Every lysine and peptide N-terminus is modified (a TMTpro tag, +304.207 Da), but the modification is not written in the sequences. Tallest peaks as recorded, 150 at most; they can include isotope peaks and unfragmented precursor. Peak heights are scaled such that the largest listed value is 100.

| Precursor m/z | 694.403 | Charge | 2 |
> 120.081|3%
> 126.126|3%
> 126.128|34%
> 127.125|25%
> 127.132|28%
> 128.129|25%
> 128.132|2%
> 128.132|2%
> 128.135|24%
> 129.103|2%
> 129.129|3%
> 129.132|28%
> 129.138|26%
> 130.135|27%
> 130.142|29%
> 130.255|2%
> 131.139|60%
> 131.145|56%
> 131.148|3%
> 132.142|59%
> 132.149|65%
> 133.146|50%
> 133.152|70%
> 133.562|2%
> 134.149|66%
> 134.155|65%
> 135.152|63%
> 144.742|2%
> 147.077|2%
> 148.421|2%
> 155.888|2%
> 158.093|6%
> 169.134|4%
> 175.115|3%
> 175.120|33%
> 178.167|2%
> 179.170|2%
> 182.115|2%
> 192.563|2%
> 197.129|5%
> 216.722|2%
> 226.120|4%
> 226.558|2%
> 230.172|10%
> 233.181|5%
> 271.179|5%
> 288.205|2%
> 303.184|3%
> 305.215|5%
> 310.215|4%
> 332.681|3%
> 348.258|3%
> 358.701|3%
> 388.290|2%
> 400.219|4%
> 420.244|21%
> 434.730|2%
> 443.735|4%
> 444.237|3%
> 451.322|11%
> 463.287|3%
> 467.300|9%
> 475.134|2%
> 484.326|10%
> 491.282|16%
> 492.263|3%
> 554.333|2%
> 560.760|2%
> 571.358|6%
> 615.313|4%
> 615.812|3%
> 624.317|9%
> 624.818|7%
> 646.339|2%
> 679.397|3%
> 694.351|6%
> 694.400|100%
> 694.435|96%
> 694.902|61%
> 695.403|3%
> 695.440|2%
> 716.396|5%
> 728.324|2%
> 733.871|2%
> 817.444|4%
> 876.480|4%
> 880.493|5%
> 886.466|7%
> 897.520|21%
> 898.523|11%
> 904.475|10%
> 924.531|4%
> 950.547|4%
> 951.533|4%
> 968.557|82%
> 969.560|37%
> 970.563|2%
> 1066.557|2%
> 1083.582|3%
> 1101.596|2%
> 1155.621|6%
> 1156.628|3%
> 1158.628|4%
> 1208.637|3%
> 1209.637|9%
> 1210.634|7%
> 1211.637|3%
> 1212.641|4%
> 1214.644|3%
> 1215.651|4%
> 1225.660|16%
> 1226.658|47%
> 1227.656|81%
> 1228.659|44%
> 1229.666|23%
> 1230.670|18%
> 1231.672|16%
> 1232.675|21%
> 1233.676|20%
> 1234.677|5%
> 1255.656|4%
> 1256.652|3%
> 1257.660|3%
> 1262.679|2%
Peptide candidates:
* DAPQTSPVLR (99%)
PTMs: only the fixed ones | Calculated mass: 1386.7792 Da | Share of listed intensity explained: 69% | Cleavages seen: 7 of 9 | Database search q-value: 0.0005 | Observed mass: 1386.791 Da
Peak annotations:
175.120,y1
288.205,y2
484.326,y4
571.358,y5
897.520,y8
968.557,y9
420.244,b1
491.282,b2
716.396,b4
817.444,b5
904.475,b6
158.093,y1-NH3
271.179,y2-NH3
467.300,y4-NH3
554.333,y5-NH3
880.493,y8-NH3
950.547,y9-H2O
951.533,y9-NH3
886.466,b6-H2O
463.287,a2
876.480,a6
694.400,p^2
169.134,PV-CO internal
197.129,PV internal
226.120,PQ internal
310.215,PVL internal
305.215,cleaved tag
126.126,tag reporter
126.128,tag reporter
127.125,tag reporter
127.132,tag reporter
128.129,tag reporter
128.132,tag reporter
128.132,tag reporter
128.135,tag reporter
129.129,tag reporter
129.132,tag reporter
129.138,tag reporter
130.135,tag reporter
130.142,tag reporter
131.139,tag reporter
131.145,tag reporter
131.148,tag reporter
132.142,tag reporter
132.149,tag reporter
133.146,tag reporter
133.152,tag reporter
134.149,tag reporter
134.155,tag reporter
135.152,tag reporter
694.902,p^2+i
695.403,p^2+2i
898.523,y8+i
969.560,y9+i
970.563,y9+2i

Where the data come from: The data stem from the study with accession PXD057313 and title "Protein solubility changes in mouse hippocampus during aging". Sample source (organism): Mus musculus. Sample conditions: run type: fraction series; material: hippocampus; fraction: 27. Peptides were generated by digestion with trypsin. Spectra from Orbitrap Exploris 480, fragmentation method HCD.